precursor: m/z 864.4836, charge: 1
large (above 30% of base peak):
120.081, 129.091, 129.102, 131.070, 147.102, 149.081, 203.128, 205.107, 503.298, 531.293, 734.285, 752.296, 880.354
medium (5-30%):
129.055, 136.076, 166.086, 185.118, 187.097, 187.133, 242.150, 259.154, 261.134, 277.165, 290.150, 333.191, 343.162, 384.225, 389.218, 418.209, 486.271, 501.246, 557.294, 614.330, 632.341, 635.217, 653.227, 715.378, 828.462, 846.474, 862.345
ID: AAFAGLTTL
Confidence: very likely
Alternatives: AAFQTILT - long shot
Modifications: none
Calculated monoisotopic mass: 863.4753 Da
Precursor mass error: +1.2 ppm
Intensity explained: 19%
From protein: Protein LMBR1L (LMBR1L, Q6UX01)
Protein positions: 441-449
Species: Homo sapiens
Precursor neutral mass: 863.476 Da
Order taken from the database: A1-F3, A4-G5, T8-L9
Fragment ions, taking the likeliest candidate: b6 531.293; a6 503.298; immonium F 120.081; b8-H2O 715.378; b7-H2O 614.330; b5 418.209; b7 632.341; precursor-H2O 846.474; b3 290.150

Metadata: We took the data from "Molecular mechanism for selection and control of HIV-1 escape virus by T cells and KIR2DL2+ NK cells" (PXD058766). Species listed for the study: Homo sapiens and Human immunodeficiency virus 1. The sample: strain: CD4.221-C*12:02; material: B lymphoblastoid cells; treatment: HIV-1 NL4-3 PolV472A infection; genotype: virus Pol V472A mutant; time: 3 days post infection; extract: HLA class I peptides (W6/32 immunoprecipitation); fraction: even fraction pool. No enzymatic digestion preceded the measurement of these peptides. MS used: Q Exactive HF.